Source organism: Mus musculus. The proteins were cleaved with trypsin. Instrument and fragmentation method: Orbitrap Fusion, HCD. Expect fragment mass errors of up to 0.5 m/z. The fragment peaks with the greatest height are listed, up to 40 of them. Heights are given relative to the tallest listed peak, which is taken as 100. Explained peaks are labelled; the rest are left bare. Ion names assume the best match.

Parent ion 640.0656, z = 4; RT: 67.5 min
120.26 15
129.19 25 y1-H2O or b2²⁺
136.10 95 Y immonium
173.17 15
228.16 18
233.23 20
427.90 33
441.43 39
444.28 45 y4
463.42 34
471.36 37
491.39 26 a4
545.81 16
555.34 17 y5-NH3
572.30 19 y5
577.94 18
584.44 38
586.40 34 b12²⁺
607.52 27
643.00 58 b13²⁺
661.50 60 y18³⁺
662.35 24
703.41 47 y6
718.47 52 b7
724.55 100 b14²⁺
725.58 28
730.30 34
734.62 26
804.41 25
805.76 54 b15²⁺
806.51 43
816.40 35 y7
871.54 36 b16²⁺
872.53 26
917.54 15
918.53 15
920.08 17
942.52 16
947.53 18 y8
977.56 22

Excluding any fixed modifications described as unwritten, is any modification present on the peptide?
Nope.

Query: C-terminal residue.
Lysine (K).

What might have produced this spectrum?
KQYVGAAHGMAGIYYMLMQPEAK [firm, 99%]